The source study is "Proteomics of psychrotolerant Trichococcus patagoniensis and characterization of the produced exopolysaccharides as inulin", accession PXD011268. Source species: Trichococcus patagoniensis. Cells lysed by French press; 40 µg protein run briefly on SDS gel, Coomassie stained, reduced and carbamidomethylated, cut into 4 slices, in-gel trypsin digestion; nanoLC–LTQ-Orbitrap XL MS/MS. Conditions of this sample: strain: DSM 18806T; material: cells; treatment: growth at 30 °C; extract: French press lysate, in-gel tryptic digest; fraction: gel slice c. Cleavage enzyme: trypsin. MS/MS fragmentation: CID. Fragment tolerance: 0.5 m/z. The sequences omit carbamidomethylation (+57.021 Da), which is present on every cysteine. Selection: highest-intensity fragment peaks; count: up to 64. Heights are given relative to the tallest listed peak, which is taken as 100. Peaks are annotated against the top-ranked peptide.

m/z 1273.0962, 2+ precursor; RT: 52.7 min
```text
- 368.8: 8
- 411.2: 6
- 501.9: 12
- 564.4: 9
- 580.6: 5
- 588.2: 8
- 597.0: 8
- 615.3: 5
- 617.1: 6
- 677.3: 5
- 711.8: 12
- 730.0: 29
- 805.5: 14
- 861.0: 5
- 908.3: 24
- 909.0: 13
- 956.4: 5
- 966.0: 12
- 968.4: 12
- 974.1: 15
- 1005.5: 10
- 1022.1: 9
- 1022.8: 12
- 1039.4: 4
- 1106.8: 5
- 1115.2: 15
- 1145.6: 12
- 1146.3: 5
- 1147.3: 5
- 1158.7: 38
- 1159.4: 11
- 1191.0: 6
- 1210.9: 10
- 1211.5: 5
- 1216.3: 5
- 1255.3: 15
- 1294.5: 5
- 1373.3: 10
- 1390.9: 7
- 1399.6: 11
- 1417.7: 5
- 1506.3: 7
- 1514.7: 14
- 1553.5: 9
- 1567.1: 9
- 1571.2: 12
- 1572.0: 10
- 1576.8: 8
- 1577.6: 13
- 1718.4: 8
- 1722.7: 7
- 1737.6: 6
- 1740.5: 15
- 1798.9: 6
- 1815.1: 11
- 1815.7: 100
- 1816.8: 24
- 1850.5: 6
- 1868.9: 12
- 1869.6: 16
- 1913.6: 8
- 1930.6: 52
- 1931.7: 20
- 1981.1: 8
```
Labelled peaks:
564.4: y5
677.3: y6 +L
805.5: y7 +Q
968.4: y8 +Y
1039.4: y9 +A
1211.5: y11 +GD
1399.6: y13 +ST
1514.7: y14 +D
1718.4: y16 +FG
1815.7: y17 +P
908.3: y17 2+
1930.6: y18 +D
966.0: y18 2+
1022.8: y19 2+ +L
1158.7: y21 2+ +SW
501.9: b4
615.3: b5 +L
730.0: b6 +D
974.1: b8 +PF
1146.3: b10 +GD
1577.6: b15
1740.5: b16 +Y
1868.9: b17 +Q
1294.5: y12-H2O
1553.5: y15-H2O
1913.6: y18-NH3
956.4: b8-H2O
1722.7: b16-H2O
1816.8: y17 isotope
1931.7: y18 isotope
Match: IDSWLDPFGDSTGDAYQLAQSMK, 90%
PTMs: none
Chemical formula: C112H165N27O39S
Error: +11.8 ppm
Share of listed intensity explained: 63%
Bonds covered: 14 of 22
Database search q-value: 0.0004
Protein's organism: Trichococcus patagoniensis
Residues whose order the peaks leave open: I1-D2, S3-W4, S11-T12, G13-D14, A19-K23